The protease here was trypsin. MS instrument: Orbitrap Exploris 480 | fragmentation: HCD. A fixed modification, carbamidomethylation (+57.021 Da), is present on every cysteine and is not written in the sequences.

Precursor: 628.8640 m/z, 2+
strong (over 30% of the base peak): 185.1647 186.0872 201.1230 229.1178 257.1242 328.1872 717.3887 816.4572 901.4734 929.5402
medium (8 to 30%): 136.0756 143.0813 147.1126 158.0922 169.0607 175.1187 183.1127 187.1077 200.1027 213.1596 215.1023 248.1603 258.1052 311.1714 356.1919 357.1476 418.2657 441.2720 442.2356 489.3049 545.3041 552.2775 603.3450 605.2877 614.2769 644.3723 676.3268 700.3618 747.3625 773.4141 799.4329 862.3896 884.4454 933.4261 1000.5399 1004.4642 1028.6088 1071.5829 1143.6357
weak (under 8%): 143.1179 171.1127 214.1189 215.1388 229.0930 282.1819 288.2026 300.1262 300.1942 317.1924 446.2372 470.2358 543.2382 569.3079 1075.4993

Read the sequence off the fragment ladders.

Precursor m/z 628.8640 at 2+ works out to 1255.713 Da neutral mass.

In the y series, reading runs from the C-terminus and begins at water plus a proton (19.018):
y1 147.1126: +128.0948 = K
y2 248.1603: +101.0477 = T
y4 418.2657: +170.1054 = a gap that may be A + V, or G + L/I (this step gives no order)
y5 489.3049: +71.0392 = A
y6 603.3450: +114.0401 = N
y7 717.3887: +114.0437 = N
y8 816.4572: +99.0685 = V
y9 929.5402: +113.0830 = L/I
y10 1028.6088: +99.0686 = V
y11 1143.6357: +115.0269 = D
MH+ - last y ion: 113.09 = L/I

b ions read from the N-terminal end; the starting point is a proton (1.007):
b2 229.1178: +228.1105 = a gap that may be D + L/I, or E + V, or M + P (this step gives no order)
b3 328.1872: +99.0694 = V
b4 441.2720: +113.0848 = L/I

Combined: LDVLVNNA[170.1054 Da]TK. These steps give only the mass of each gap. Any L could be I.

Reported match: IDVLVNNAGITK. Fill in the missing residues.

170.1054: GI, 170.106 by calculation
Total: 1255.714 Da calculated, 1255.713 Da from the precursor.

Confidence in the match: confident, 99%
Fragment matches: 147.1126 [y1] | 248.1603 [y2] | 418.2657 [y4] | 489.3049 [y5] | 603.3450 [y6] | 717.3887 [y7] | 816.4572 [y8] | 929.5402 [y9] | 1028.6088 [y10] | 1143.6357 [y11] | 229.1178 [b2] | 328.1872 [b3] | 441.2720 [b4] | 700.3618 [y7-NH3] | 799.4329 [y8-NH3] | 201.1230 [a2] | 300.1942 [a3] | 143.1179 [internal-GI-CO] | 171.1127 [internal-GI] | 185.1647 [internal-VL-CO] | 187.1077 [internal-DV-CO] | 213.1596 [internal-VL] | 214.1189 [internal-VN] | 215.1023 [internal-DV] | 215.1388 [internal-IT] | 229.0930 [internal-NN]
Probable second peptide in the scan: ANAVQEVVEAAR (2+, m/z 628.83): 175.1187 [y1] | 186.0872 [b2] | 257.1242 [b3] | 317.1924 [y3] | 356.1919 [b4] | 446.2372 [y4] | 545.3041 [y5] | 644.3723 [y6] | 773.4141 [y7] | 901.4734 [y8] | 1000.5399 [y9] | 1071.5829 [y10]